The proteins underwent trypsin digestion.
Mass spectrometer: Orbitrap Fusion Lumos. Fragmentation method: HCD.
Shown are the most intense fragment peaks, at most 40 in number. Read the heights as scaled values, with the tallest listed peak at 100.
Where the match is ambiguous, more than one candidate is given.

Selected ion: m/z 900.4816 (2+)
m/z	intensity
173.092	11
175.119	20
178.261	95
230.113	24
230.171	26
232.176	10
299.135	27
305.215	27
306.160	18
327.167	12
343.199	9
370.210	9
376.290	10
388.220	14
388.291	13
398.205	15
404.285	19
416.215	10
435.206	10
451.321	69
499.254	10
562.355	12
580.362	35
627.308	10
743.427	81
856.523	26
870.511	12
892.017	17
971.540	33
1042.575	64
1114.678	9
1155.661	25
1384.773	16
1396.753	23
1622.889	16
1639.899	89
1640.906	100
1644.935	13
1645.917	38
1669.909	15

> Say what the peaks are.
451.32 -> y1, 580.36 -> y2, 743.43 -> y3, 971.54 -> y5, 1042.58 -> y6, 1155.66 -> y7, 1384.77 -> y9, 173.09 -> b2, 416.22 -> b5, 562.36 -> y2-H2O, 299.14 -> b4-H2O, 398.21 -> b5-H2O, 499.25 -> b6-H2O, 627.31 -> b7-H2O, 388.22 -> a5, 230.11 -> internal TQ, 343.20 -> internal TQL, 305.22 -> tag ion

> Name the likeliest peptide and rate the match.
TASGVTQLADIYEK[TMTpro]
How sure: high

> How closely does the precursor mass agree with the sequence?
The m/z should be 900.4891 in theory, so the error is -8.4 ppm.